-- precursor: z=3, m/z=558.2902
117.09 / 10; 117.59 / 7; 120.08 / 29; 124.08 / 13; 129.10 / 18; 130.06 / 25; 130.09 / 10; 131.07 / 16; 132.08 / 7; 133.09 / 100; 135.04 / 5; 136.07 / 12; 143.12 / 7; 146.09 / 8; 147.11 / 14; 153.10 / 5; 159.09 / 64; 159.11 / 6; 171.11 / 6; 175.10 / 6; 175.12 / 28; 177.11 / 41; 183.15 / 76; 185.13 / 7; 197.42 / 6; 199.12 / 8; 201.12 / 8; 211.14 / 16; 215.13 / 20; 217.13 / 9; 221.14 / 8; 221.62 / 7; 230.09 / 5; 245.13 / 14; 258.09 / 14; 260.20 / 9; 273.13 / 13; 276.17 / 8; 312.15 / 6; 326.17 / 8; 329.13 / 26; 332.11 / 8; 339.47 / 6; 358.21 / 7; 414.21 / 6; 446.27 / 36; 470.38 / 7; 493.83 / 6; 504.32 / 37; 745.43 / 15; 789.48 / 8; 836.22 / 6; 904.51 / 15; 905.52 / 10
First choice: NWPC(cam)AISVWLGLTR - probable, 90%
Modified residues: carbamidomethylation on C4
Molecular formula: C77H117N21O19S
Precursor error: -4.0 ppm
Backbone bonds with an ion: 4 of 13
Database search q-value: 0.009
Source protein: Putative SAM-dependent methyltransferase (NITMOv2_3500, A0A0K2GH06)
Taxon: Nitrospira moscoviensis
Measured neutral mass: 1671.849 Da
Identified fragments: 159.09 [W immonium], 446.27 [y4], 175.12 [y1], 329.13 [int. PC(cam)A], 215.13 [y4-NH3++], 745.43 [y6], 273.13 [a2], 276.17 [y2]

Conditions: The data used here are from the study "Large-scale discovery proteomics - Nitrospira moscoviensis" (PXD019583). Material from Nitrospira moscoviensis was analysed. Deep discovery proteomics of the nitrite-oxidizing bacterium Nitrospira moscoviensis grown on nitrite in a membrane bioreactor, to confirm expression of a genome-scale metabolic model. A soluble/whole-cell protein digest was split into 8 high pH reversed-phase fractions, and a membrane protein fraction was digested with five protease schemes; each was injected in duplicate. Recorded for this sample: run type: fraction series; strain: M-1; genome: NZ_CP011801.1; material: cells; medium: NOB mineral salts medium with nitrite; setting: membrane bioreactor, steady state; extract: soluble protein fraction, high pH reversed-phase fractionated; fraction: high pH fraction 8. The digest was prepared with trypsin. Instrument | Q Exactive.